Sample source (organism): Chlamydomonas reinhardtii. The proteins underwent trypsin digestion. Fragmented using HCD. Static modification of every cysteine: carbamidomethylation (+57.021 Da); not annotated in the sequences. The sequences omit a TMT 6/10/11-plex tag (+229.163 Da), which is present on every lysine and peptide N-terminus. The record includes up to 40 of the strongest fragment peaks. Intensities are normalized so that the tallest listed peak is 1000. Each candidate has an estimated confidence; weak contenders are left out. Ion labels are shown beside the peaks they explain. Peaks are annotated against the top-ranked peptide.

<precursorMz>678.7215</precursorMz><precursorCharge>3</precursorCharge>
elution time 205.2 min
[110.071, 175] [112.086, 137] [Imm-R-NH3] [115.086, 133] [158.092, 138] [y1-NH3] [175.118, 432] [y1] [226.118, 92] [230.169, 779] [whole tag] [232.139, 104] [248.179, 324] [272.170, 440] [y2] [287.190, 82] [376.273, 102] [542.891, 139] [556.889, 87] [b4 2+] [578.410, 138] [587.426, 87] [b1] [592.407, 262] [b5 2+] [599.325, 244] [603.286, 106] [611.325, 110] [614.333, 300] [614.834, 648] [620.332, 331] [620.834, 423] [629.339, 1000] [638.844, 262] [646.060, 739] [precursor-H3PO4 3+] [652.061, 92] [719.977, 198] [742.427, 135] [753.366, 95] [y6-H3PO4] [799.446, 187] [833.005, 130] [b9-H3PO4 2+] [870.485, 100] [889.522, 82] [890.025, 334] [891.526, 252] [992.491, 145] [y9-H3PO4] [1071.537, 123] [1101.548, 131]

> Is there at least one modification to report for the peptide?
Yes, namely phosphorylation on S9.

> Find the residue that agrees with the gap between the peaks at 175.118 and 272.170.
The residue matching the gap of 97.052 is proline (P), residue mass 97.053.

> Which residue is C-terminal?
Arginine, R.

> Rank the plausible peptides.
#1 KKPAAPWES[Phospho]PR (99%)

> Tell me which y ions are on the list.
y1 and y2.